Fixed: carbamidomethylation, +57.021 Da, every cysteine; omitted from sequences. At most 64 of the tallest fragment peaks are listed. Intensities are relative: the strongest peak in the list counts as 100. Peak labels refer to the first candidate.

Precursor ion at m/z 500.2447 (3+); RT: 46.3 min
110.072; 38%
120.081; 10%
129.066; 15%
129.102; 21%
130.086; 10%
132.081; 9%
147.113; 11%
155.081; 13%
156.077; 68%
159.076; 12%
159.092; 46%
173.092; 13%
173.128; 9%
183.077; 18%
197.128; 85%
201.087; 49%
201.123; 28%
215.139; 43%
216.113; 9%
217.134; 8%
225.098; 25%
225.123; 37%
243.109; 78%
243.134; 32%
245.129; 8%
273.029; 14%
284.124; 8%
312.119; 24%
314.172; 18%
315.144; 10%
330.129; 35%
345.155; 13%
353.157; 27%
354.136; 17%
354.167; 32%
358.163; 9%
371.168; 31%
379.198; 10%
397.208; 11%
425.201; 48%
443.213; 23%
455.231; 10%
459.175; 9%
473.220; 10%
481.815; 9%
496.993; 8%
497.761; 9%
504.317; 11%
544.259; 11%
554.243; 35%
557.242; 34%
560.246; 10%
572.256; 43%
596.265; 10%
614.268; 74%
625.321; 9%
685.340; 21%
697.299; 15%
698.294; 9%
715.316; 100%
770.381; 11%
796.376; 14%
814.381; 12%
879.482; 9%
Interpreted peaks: Imm-H = 110.072, y1 = 156.077, internal TG = 159.076, Imm-W = 159.092, internal EA-CO = 173.092, internal VT-CO = 173.128, internal EA-H2O = 183.077, internal EA = 201.087, internal VT = 201.123, a2 = 215.139, y2-H2O = 225.098, b2-H2O = 225.123, y2 = 243.109, b2 = 243.134, internal EAE-H2O = 312.119, internal IEA = 314.172, internal WQ = 315.144, internal EAE = 330.129, internal TGW = 345.155, y3-H2O = 353.157, b3-H2O = 354.167, y6^2+ = 358.163, y3 = 371.168, b4-H2O = 425.201, b4 = 443.213, y8-H2O^2+ = 455.231, a5 = 544.259, b5-H2O = 554.243, y4 = 557.242, b5 = 572.256, y5 = 614.268, b6 = 685.340, y6-H2O = 697.299, y6-NH3 = 698.294, y6 = 715.316, y7-H2O = 796.376, y7 = 814.381
Call: EIEAELVTGWQSH
Certainty: confident, 99%
Mods: none
Explained intensity: 76%
From protein: Serine/threonine-protein kinase Nek10 (NEK10, Q6ZWH5)
Residues: 978-990
Protein's organism: Homo sapiens
Observed mass: 1497.712 Da

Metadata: Taxon: Homo sapiens. Ions fragmented via HCD.